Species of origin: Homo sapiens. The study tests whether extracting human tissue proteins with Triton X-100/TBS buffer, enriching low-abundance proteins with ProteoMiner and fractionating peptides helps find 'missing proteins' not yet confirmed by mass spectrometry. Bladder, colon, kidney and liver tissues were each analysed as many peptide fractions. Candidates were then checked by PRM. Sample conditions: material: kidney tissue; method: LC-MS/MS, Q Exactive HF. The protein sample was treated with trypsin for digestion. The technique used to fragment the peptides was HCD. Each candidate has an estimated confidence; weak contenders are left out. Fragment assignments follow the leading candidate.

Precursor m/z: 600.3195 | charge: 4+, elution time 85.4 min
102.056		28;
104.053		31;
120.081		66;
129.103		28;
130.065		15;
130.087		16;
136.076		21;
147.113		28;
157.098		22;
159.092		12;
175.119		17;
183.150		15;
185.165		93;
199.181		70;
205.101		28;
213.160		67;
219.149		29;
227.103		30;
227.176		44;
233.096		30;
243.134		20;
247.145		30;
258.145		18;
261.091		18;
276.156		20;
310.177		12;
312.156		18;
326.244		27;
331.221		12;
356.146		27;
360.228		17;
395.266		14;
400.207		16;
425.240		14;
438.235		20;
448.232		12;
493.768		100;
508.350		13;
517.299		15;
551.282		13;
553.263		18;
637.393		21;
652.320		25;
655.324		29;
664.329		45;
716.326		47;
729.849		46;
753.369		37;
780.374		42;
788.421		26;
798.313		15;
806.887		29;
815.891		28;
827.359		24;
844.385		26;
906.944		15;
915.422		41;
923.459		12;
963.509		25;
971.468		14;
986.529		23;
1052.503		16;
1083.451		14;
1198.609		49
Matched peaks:
ion	m/z
imm(E)	102.06
imm(M)	104.05
y1-H2O+	129.10
y1-NH3+	130.09
y1+	147.11
a2+	185.17
internal LL-CO	199.18
internal TM-CO	205.10
b2+	213.16
internal EP	227.10
internal LL	227.18
internal TM	233.10
internal IE	243.13
y2-H2O+	258.15
internal ME	261.09
y2+	276.16
b3+	326.24
y10+++	400.21
y8++	493.77
y4+	517.30
y9++	551.28
b6-H2O+	637.39
y11-H2O++	655.32
y11++	664.33
y12++	729.85
y13++	780.37
y14-H2O++	806.89
y14++	815.89
y16-H2O++	906.94
y17-H2O++	971.47
y8+	986.53
y10+	1198.61
Top candidate: VLLIESLATMEPDSRPELQEK
Est. probability: 99%
Alternatives: none close
Modified residues: none; Molecular formula: C104H176N26O36S; Calculated monoisotopic mass: 2397.2461 Da; Bond coverage: 12 of 20; From protein: Proteasome adapter and scaffold protein ECM29 (ECPAS, Q5VYK3); Species: Homo sapiens; Observed mass: 2397.249 Da; Residues whose order the peaks leave open: V1-L2, I4-L7, S14-E17, L18-Q19